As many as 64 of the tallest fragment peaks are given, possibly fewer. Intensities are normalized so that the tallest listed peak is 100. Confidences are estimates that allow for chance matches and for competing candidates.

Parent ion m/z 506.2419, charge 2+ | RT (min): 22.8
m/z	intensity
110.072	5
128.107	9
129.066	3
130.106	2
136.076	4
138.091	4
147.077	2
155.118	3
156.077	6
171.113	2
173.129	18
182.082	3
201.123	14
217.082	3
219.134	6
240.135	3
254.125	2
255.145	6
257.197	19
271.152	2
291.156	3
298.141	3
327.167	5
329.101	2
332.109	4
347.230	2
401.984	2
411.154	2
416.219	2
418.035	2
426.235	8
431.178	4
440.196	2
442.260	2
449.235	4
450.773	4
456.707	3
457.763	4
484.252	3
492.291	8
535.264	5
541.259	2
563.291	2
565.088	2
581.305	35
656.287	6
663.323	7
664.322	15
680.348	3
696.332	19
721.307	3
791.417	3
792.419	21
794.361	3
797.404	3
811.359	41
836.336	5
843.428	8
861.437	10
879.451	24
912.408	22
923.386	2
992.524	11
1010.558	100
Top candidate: VTDDPTQVH
Estimated confidence: very high, 99%
Chemical formula: C42H66N12O17
Precursor error: +2.3 ppm
Explained intensity: 37%
Bond coverage: 7 of 8
Protein: Transcriptional repressor protein YY1 (YY1, P25490)
Measured neutral mass: 1010.469 Da
Peak labels: [(110.072, "imm(H)"), (156.077, "y1+"), (173.129, "a2+"), (201.123, "b2+"), (255.145, "y2+"), (291.156, "y5++"), (298.141, "b3-H2O+"), (327.167, "int(PTQ)"), (332.109, "int(TDD)"), (426.235, "int(PTQV)"), (431.178, "b4+"), (456.707, "y8++"), (484.252, "y4+"), (563.291, "y5-H2O+"), (581.305, "y5+"), (696.332, "y6+"), (811.359, "y7+"), (912.408, "y8+")]

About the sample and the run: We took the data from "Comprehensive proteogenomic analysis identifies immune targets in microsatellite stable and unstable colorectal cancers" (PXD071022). Sample source (organism): Homo sapiens. The peptides went into the measurement without being digested by a protease. MS instrument: Orbitrap Ascend.